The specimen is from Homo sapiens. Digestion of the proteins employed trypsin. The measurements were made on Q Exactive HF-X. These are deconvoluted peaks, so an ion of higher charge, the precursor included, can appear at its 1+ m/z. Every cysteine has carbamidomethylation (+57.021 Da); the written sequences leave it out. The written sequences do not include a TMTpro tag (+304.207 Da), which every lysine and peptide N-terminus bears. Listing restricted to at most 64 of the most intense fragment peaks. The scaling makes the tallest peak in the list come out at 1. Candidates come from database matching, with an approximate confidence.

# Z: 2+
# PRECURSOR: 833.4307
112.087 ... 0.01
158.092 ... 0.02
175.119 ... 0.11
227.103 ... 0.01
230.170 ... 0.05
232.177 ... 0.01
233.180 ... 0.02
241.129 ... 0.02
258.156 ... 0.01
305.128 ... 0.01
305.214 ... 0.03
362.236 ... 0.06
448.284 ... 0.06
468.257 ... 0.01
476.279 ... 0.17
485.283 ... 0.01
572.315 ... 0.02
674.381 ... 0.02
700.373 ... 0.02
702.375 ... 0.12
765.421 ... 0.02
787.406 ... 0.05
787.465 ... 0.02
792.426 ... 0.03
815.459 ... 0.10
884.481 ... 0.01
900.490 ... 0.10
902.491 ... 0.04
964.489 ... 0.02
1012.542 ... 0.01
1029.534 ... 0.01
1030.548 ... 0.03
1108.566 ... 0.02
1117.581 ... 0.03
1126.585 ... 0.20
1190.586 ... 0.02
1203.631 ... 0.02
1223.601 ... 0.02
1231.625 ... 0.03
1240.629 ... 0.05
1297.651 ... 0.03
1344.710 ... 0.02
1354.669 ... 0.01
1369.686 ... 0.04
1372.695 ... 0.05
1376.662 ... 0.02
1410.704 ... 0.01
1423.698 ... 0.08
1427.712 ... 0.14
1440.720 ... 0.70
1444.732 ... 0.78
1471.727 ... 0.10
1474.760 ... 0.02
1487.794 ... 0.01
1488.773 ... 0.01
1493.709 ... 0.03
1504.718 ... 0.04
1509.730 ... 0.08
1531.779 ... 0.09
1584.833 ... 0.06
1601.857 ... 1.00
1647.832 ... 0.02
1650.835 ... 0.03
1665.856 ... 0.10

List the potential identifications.
GNPELSQSNLM(ox)R
Est. probability: 0.99
Next best: none

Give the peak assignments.
112.09 [imm. R-NH3]; 158.09 [y1-NH3]; 175.12 [y1]; 258.16 [y2-CH4SO]; 305.13 [y2-NH3]; 305.21 [tag ion]; 362.24 [b1]; 448.28 [a2]; 476.28 [b2]; 485.28 [y4-CH4SO]; 572.32 [y5-CH4SO]; 674.38 [a4]; 700.37 [y6-CH4SO]; 702.38 [b4]; 787.41 [y7-CH4SO]; 787.47 [a5]; 815.46 [b5]; 884.48 [b6-H2O]; 900.49 [y8-CH4SO]; 902.49 [b6]; 964.49 [y8]; 1012.54 [b7-H2O]; 1029.53 [y9-CH4SO]; 1030.55 [b7]; 1117.58 [b8]; 1126.59 [y10-CH4SO]; 1190.59 [y10]; 1203.63 [a9]; 1231.63 [b9]; 1240.63 [y11-CH4SO]; 1344.71 [b10]; 1665.86 [p]